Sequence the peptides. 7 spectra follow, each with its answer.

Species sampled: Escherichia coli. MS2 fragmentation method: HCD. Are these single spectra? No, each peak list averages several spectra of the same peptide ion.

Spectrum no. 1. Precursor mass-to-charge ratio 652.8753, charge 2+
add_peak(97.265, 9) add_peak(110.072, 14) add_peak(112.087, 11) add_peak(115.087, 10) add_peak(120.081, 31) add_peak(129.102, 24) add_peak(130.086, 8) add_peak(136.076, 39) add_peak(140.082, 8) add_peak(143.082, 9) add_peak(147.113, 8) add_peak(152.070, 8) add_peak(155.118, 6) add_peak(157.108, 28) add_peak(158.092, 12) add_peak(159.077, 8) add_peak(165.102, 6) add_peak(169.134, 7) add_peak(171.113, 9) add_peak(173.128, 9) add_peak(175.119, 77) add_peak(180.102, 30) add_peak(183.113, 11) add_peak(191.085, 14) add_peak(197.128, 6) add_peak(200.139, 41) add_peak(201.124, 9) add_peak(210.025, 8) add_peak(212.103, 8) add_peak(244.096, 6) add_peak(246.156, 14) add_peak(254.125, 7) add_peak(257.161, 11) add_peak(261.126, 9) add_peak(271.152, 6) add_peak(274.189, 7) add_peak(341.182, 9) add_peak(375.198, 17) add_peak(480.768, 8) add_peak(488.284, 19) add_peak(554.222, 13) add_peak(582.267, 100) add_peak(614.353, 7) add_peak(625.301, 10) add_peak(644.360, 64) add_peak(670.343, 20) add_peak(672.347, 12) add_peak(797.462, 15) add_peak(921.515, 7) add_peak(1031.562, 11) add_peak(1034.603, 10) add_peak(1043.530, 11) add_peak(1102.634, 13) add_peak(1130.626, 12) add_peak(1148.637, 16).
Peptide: RNIVSLNYAVR - firm
Modifications: none | Chemical formula: C57H97N19O16 | Theoretical neutral mass: 1303.7361 Da
Interpreted peaks:
mz,ion
112.087,immonium R-NH3
136.076,immonium Y
157.108,y(1)-H2O
158.092,y(1)-NH3
175.119,y(1)
254.125,b(2)-NH3
257.161,y(2)-NH3
271.152,b(2)
274.189,y(2)
480.768,b(8) 2+
644.360,p-NH3 2+
797.462,b(7)
921.515,y(8)
1031.562,b(9)
1034.603,y(9)
1102.634,a(10)
1130.626,b(10)
1148.637,y(10)

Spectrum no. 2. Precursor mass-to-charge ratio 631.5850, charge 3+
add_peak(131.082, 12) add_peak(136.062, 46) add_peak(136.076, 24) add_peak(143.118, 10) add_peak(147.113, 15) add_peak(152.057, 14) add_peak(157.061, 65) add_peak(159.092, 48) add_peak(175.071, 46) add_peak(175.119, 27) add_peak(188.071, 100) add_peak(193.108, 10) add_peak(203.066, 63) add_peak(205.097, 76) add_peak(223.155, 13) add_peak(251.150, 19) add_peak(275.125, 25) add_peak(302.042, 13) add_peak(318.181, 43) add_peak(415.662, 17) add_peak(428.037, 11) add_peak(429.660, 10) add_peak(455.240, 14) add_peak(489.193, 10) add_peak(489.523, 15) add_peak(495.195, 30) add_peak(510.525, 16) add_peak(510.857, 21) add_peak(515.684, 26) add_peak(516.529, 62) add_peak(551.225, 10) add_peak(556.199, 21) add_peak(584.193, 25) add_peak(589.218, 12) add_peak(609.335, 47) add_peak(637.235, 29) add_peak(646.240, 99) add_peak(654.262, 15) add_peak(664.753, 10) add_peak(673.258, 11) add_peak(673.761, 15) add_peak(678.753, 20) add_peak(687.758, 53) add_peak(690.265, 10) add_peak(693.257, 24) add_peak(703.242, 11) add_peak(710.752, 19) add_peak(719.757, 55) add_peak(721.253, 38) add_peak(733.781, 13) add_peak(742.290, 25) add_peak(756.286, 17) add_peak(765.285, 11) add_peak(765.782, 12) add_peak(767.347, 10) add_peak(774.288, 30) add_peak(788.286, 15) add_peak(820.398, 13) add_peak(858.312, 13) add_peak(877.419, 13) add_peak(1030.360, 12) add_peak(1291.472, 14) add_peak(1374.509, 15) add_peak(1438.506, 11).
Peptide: SDEDHHHGDFNM[Oxidation]HLW - firm
Modifications: oxidation on M12 | Chemical formula: C81H105N25O27S | Theoretical neutral mass: 1891.7332 Da
Interpreted peaks:
mz,ion
159.092,immonium W
175.071,a(2)
203.066,b(2)
205.097,y(1)
223.155,internal-HL-CO
251.150,internal-HL
275.125,internal-HH
318.181,y(2)
429.660,b(7) 2+
455.240,y(3)
515.684,b(9) 2+
556.199,a(5)
584.193,b(5)
589.218,b(10) 2+
637.235,b(11)-H2O 2+
646.240,b(11) 2+
693.257,a(6)
703.242,b(6)-H2O
710.752,b(12)-H2O 2+
719.757,b(12) 2+
721.253,b(6)
788.286,b(13) 2+
858.312,b(7)
1030.360,b(9)
1291.472,b(11)
1374.509,b(12)-CH4SO
1438.506,b(12)

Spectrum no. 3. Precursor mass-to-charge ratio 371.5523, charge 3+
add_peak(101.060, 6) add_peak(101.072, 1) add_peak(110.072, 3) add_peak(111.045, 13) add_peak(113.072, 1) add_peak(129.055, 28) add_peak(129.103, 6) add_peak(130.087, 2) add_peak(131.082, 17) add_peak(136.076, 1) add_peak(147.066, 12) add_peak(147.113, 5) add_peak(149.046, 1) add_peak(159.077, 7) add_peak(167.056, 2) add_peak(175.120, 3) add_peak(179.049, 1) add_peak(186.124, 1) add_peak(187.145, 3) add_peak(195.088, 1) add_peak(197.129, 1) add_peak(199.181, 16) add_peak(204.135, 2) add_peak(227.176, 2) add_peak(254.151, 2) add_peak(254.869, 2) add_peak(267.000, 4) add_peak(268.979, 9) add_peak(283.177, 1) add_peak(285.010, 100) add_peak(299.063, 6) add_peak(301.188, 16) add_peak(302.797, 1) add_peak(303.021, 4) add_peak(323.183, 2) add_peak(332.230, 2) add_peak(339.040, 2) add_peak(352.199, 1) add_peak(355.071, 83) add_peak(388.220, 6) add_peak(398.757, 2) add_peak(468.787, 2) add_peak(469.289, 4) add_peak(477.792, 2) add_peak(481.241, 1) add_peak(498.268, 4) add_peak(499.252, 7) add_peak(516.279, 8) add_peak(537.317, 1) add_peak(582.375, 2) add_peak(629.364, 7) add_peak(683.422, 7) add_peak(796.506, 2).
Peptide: SAGTITLHGKK - good
Modifications: none | Chemical formula: C48H85N15O15 | Theoretical neutral mass: 1111.6350 Da
Interpreted peaks:
mz,ion
110.072,immonium H
129.103,y(1)-H2O
130.087,y(1)-NH3
131.082,a(2)
147.113,y(1)
159.077,b(2)
283.177,y(5)-NH3 2+
332.230,y(3)
398.757,y(7) 2+
468.787,y(9)-H2O 2+
469.289,y(4)
477.792,y(9) 2+
582.375,y(5)
683.422,y(6)
796.506,y(7)

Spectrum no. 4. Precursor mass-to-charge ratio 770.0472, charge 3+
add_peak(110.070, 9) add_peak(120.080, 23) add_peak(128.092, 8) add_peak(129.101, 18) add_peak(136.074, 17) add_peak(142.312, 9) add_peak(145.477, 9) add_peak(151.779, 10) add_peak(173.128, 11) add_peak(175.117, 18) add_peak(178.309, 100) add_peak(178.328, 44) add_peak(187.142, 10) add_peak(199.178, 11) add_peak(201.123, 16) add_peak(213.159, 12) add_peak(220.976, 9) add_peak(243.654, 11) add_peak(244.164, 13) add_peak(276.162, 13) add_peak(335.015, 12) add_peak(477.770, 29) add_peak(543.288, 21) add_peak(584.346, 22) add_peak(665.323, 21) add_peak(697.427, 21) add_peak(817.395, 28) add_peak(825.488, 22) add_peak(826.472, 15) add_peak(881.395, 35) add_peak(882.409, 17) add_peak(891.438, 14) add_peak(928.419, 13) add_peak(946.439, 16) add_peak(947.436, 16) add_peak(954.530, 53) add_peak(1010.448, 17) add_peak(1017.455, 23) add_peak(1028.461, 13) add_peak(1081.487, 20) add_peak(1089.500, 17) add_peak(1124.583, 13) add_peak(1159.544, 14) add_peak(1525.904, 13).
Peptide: RVQSILQEMAAAESEIM[Oxidation]ETR - firm
Modifications: oxidation on M17 | Chemical formula: C94H162N28O35S2 | Theoretical neutral mass: 2307.1199 Da
Interpreted peaks:
mz,ion
120.080,b(2)-NH3 2+
175.117,y(1)
276.162,y(2)
477.770,b(8) 2+
543.288,b(9) 2+
584.346,b(5)
665.323,y(5)
697.427,b(6)
817.395,y(7)-CH4SO
825.488,b(7)
881.395,y(7)
882.409,y(7) isotope
946.439,y(8)-CH4SO
947.436,y(8)-CH4SO isotope
954.530,b(8)
1010.448,y(8)
1081.487,y(9)
1159.544,y(11)-CH4SO

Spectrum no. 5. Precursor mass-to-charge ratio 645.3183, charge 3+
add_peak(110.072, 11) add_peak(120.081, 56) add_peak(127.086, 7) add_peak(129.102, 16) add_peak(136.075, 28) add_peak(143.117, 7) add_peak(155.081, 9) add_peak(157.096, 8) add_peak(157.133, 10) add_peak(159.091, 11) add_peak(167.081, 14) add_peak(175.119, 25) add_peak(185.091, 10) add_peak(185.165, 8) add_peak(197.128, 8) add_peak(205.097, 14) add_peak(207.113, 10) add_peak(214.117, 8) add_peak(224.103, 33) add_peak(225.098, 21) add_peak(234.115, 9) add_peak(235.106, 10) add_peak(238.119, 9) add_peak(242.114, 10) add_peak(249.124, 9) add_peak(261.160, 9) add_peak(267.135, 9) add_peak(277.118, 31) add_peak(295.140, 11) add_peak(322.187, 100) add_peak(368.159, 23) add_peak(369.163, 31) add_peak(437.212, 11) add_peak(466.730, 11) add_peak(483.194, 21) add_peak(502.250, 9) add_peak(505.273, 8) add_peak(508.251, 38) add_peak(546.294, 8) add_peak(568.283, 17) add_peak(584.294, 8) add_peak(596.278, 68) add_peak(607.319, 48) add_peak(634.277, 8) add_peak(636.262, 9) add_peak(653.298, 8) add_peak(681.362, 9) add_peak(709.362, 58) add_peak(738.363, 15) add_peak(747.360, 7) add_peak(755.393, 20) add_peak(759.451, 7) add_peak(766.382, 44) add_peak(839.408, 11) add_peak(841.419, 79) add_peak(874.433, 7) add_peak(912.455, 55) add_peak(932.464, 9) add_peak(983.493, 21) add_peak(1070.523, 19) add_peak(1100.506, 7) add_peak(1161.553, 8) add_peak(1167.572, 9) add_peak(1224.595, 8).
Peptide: SHN[Deamidated]SGIIGPSAASFVADFR - firm
Modifications: deamidation on N3 | Chemical formula: C85H128N24O28 | Theoretical neutral mass: 1932.9330 Da
Interpreted peaks:
mz,ion
110.072,immonium H
120.081,immonium F
127.086,internal-GP-CO
155.081,internal-GP
157.096,internal-PS-CO
167.081,internal-PS-H2O
175.119,y(1)
185.091,internal-PS
207.113,internal-SF-CO
224.103,internal-GPS-H2O
225.098,b(2)
235.106,internal-SF
242.114,internal-GPS
322.187,y(2)
437.212,y(3)
508.251,y(4)
584.294,y(11) 2+
607.319,y(5)
841.419,y(7)
912.455,y(8)
983.493,y(9)
1070.523,y(10)
1167.572,y(11)
1224.595,y(12)

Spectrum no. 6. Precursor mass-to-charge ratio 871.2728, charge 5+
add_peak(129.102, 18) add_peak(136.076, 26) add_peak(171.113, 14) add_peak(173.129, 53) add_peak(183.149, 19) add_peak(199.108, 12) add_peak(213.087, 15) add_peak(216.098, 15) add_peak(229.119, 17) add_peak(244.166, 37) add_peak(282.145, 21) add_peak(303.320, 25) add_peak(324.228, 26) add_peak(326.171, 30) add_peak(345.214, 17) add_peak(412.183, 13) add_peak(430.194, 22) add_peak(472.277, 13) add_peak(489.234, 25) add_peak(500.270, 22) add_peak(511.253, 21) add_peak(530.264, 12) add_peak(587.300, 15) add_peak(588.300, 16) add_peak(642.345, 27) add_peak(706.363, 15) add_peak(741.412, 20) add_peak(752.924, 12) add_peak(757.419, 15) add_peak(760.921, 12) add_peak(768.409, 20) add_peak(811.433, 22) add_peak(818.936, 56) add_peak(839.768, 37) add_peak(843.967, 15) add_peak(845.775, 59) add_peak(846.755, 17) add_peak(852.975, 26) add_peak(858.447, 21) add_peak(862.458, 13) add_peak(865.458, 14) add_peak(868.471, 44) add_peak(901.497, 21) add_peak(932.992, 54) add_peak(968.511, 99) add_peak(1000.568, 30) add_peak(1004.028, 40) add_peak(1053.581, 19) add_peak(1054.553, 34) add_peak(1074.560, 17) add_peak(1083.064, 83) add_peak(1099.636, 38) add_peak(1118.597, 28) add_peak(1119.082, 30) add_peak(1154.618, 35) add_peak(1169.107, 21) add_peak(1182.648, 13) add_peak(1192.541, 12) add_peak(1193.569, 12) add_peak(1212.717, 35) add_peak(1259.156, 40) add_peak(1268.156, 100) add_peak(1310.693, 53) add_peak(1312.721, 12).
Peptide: SLEGLSPTNKPSVPILAIPTTAGTAAEVTINYVITDEEKRR - good
Modifications: none | Chemical formula: C191H319N51O64 | Theoretical neutral mass: 4351.3275 Da
Interpreted peaks:
mz,ion
136.076,immonium Y
171.113,internal-GL
173.129,a(2)
199.108,internal-PT
216.098,internal-TN
229.119,internal-EV
324.228,internal-PIL
472.277,a(5)
500.270,b(5)
587.300,b(6)
760.921,b(15) 2+
768.409,y(12) 2+
818.936,y(13) 2+
843.967,b(17)-H2O 2+
845.775,y(23) 3+
852.975,b(17) 2+
868.471,y(14) 2+
932.992,y(15) 2+
968.511,y(16) 2+
1004.028,y(17) 2+
1054.553,y(18) 2+
1074.560,y(19)-NH3 2+
1083.064,y(19) 2+
1169.107,y(21) 2+
1259.156,y(23)-H2O 2+
1268.156,y(23) 2+
1310.693,b(13)

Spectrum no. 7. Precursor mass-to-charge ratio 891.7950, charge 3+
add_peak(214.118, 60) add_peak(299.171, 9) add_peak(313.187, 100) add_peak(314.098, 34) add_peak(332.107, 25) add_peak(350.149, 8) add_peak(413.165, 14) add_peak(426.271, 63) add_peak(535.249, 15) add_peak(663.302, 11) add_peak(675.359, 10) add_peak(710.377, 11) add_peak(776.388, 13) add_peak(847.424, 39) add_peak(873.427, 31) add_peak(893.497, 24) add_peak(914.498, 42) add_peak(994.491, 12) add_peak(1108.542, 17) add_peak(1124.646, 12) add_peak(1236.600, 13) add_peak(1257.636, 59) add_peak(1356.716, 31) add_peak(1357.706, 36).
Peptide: RLGTLTGNTPLNQAQNFALQSDSAR - good
Modifications: none | Chemical formula: C112H185N37O39 | Theoretical neutral mass: 2672.3630 Da
Interpreted peaks:
mz,ion
313.187,b(6)-NH3 2+
535.249,y(5)
663.302,y(6)
675.359,b(13)-NH3 2+
710.377,b(14)-H2O 2+
776.388,y(7)
847.424,y(8)
914.498,b(9)
994.491,y(9)
1108.542,y(10)
1124.646,b(11)
1236.600,y(11)